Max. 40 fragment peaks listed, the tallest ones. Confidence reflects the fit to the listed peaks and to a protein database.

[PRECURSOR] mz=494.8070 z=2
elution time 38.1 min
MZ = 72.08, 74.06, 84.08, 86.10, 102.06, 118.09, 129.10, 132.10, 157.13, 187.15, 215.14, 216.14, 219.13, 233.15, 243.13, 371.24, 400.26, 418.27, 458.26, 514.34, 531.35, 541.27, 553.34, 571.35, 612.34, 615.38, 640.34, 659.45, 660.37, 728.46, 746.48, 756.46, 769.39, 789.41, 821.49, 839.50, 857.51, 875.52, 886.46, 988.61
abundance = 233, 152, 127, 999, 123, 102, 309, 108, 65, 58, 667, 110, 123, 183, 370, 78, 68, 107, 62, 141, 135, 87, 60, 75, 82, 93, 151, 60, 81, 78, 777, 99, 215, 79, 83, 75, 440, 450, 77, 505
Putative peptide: LESKLGKTI
Assignment confidence: 0.99
Mods: none; Chemical formula: C44H81N11O14; Intensity explained: 74%; Bonds covered: 7 of 8; Protein match: Zinc finger matrin-type protein 2 (ZMAT2, Q96NC0); Position in protein: 58-66; Order taken from the database: G6-K7
Annotation: 74.06 Imm-T; 84.08 Imm-K-NH3; 86.10 Imm-L/I; 102.06 Imm-E; 132.10 y1+; 215.14 a2+; 216.14 internal SK; 233.15 y2+; 243.13 b2+; 400.26 y4-H2O+; 418.27 y4+; 458.26 b4+; 531.35 y5+; 553.34 b5-H2O+; 571.35 b5+; 659.45 y6+; 728.46 y7-H2O+; 746.48 y7+; 756.46 b7+; 839.50 b8-H2O+; 857.51 b8+; 875.52 y8+; 988.61 precursor+

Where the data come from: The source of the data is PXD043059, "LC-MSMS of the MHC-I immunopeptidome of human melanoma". The biological material was derived from Homo sapiens. Protease: none. MS/MS acquired on orbitrap.